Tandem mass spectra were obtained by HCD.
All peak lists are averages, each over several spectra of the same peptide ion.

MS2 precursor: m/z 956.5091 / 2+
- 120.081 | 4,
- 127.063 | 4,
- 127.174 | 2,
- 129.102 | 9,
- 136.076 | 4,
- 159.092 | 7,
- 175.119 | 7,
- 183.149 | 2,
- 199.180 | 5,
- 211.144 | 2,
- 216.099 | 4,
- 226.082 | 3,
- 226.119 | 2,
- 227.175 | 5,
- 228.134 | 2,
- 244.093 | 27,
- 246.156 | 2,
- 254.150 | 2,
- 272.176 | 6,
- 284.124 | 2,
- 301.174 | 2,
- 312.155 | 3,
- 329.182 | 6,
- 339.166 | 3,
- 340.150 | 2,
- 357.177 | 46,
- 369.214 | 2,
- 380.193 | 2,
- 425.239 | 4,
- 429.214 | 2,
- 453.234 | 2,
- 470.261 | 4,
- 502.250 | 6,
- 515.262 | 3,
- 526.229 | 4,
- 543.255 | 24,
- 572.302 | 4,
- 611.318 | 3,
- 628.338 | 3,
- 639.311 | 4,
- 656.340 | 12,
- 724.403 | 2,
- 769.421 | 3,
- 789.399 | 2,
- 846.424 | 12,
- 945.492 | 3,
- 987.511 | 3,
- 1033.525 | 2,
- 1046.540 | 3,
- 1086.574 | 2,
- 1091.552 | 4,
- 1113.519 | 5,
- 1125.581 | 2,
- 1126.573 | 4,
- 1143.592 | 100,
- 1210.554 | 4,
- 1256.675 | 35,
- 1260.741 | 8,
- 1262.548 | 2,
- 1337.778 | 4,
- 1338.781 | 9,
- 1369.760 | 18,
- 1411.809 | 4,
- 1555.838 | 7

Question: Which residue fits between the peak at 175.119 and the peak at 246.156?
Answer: The gap equals 71.037 and corresponds to alanine (A), which has a residue mass of 71.037.

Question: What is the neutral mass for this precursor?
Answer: 1911.004 Da, i.e. (m/z − 1.00728) × 2.

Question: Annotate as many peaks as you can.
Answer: 175.119 (y1) | 246.156 (y2) | 789.399 (y7) | 846.424 (y8) | 945.492 (y9) | 1046.540 (y10) | 1143.592 (y11) | 572.302 (y11++) | 1256.675 (y12) | 1369.760 (y13) | 1555.838 (y14) | 244.093 (b2) | 357.177 (b3) | 543.255 (b4) | 656.340 (b5) | 769.421 (b6) | 515.262 (y10-NH3++) | 1125.581 (y11-H2O) | 1126.573 (y11-NH3) | 226.082 (b2-H2O) | 339.166 (b3-H2O) | 340.150 (b3-NH3) | 526.229 (b4-NH3) | 639.311 (b5-NH3) | 216.099 (a2) | 329.182 (a3) | 628.338 (a5) | 183.149 (LP-CO internal) | 199.180 (IL-CO internal) | 211.144 (LP internal) | 227.175 (IL internal) | 429.214 (ELW internal) | 159.092 (imm W)

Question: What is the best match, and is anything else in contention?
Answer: NELWILPTVGC(cam)VNGIAR, 99%